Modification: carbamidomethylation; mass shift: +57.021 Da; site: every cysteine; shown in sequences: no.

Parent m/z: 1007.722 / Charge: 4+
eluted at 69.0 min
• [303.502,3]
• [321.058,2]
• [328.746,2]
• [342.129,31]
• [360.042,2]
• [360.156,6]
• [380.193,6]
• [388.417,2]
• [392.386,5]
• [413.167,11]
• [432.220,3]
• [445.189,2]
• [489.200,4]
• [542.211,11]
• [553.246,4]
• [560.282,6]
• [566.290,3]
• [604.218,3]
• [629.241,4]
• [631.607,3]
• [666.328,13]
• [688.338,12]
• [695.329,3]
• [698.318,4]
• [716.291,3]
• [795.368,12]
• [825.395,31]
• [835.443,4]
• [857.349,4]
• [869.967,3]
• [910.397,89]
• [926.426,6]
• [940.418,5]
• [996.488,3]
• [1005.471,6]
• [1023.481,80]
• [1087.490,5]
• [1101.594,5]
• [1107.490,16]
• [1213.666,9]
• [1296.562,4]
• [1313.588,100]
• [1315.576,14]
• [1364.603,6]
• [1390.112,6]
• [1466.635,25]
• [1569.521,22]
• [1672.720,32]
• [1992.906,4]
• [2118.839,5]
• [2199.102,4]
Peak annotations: 432.220 is y3; 560.282 is y4; 688.338 is y5; 825.395 is y6; 940.418 is y7; 1087.490 is y8; 1313.588 is y10; 1672.720 is y13; 1390.112 is y23++; 1296.562 is y10-NH3; 342.129 is int(PED); 360.156 is int(PFD); 380.193 is int(ELH); 413.167 is int(PEDA); 445.189 is int(ESVE); 489.200 is int(FDPE); 542.211 is int(PEDAE); 553.246 is int(PPPTC); 629.241 is int(PEDAES); 666.328 is int(PPPTCI); 698.318 is int(PPTCIE); 716.291 is int(PTCIED)
Matches: {"LLPPPTCIEDIPEDAESVELHPFDPEFDHQQQER": "highly likely, 90%"}
Formula: C177H263N45O61S
Monoisotopic mass: 4026.8582 Da
Bonds covered: 9 of 33
Observed mass: 4026.859 Da

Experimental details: Species: Schistosoma mansoni. The sample: material: esophageal fragment; time: adult, 45 days after mouse infection. Digestion protease: trypsin.